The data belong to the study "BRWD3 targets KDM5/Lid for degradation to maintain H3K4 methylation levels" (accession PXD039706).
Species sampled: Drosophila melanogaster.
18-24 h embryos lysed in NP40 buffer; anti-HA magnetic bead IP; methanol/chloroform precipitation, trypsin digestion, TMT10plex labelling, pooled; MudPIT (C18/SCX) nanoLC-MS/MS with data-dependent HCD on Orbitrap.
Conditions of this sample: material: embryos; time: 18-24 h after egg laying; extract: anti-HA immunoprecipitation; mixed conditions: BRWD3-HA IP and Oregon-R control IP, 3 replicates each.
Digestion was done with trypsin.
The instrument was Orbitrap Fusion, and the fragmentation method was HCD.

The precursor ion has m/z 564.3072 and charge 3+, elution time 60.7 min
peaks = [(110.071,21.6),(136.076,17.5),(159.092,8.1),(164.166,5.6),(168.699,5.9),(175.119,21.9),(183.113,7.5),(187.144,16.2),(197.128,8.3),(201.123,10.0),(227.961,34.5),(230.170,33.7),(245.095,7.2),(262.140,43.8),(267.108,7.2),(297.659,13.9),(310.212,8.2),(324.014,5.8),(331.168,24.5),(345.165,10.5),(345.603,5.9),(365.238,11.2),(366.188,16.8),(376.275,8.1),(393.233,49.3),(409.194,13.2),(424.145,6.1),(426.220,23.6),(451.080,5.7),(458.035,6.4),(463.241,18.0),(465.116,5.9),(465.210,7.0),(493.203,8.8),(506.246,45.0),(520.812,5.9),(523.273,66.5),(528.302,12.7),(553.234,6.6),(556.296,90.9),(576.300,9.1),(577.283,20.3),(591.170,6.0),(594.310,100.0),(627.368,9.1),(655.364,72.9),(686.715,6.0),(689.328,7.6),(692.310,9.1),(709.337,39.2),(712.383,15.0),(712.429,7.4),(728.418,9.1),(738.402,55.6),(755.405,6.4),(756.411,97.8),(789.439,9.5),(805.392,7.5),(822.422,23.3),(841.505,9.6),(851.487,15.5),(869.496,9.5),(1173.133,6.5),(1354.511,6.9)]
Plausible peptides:
* [TMT6plex]-YYVTIIDAPGH[Carbamidomethyl]R (75%)
Precursor neutral mass: 1689.900 Da
Fragment matches: [(110.071, "imm. H"), (136.076, "imm. Y"), (175.119, "y1"), (183.113, "int VT-18"), (201.123, "int VT"), (230.170, "tag ion"), (262.140, "y4^2"), (297.659, "y5^2"), (365.238, "a1"), (393.233, "b1"), (409.194, "y3-17"), (426.220, "y3"), (506.246, "y4-17"), (523.273, "y4"), (528.302, "a2"), (556.296, "b2"), (577.283, "y5-17"), (594.310, "y5"), (627.368, "a3"), (655.364, "b3"), (692.310, "y6-17"), (709.337, "y6"), (728.418, "a4"), (738.402, "b4-18"), (756.411, "b4"), (805.392, "y7-17"), (822.422, "y7"), (841.505, "a5"), (851.487, "b5-18"), (869.496, "b5")]